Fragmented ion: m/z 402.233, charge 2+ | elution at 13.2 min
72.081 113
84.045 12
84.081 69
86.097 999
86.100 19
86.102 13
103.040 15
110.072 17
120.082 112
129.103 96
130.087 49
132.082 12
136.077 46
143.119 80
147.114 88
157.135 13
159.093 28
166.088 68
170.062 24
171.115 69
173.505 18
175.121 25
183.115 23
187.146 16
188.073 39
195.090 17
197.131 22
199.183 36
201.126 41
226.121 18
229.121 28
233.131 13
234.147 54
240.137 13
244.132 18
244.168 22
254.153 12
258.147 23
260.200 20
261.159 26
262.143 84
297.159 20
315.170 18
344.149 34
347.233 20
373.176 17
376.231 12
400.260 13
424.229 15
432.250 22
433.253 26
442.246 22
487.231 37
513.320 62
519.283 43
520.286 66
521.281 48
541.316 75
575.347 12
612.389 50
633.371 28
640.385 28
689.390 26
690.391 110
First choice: DIDLLSK
Estimated confidence: 0.20
Also possible: LDDLLSK - 0.10; other - 0.70
Measured neutral mass: 802.451 Da
Ions assigned (top candidate):
72.081 113 unknown
84.045 12 unknown
84.081 69 imm K-NH3
86.097 999 imm L/I
86.100 19 unknown
86.102 13 unknown
103.040 15 unknown
110.072 17 unknown
120.082 112 unknown
129.103 96 y1-H2O
130.087 49 y1-NH3
132.082 12 unknown
136.077 46 unknown
143.119 80 unknown
147.114 88 y1
157.135 13 unknown
159.093 28 unknown
166.088 68 unknown
170.062 24 unknown
171.115 69 unknown
173.505 18 unknown
175.121 25 unknown
183.115 23 unknown
187.146 16 unknown
188.073 39 unknown
195.090 17 unknown
197.131 22 unknown
199.183 36 unknown
201.126 41 a2
226.121 18 unknown
229.121 28 b2
233.131 13 unknown
234.147 54 y2
240.137 13 unknown
244.132 18 unknown
244.168 22 unknown
254.153 12 unknown
258.147 23 unknown
260.200 20 unknown
261.159 26 unknown
262.143 84 unknown
297.159 20 unknown
315.170 18 unknown
344.149 34 b3
347.233 20 y3
373.176 17 unknown
376.231 12 unknown
400.260 13 unknown
424.229 15 unknown
432.250 22 unknown
433.253 26 unknown
442.246 22 unknown
487.231 37 unknown
513.320 62 unknown
519.283 43 unknown
520.286 66 unknown
521.281 48 unknown
541.316 75 unknown
575.347 12 y5
612.389 50 unknown
633.371 28 unknown
640.385 28 unknown
689.390 26 unknown
690.391 110 unknown

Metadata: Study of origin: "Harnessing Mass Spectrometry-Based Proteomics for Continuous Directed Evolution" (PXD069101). Sample from Saccharomyces cerevisiae. Recorded for this sample: method: nano C18 LC, Orbitrap Fusion DDA, label-free. Proteolysis was carried out with trypsin. Fragmentation mode: HCD.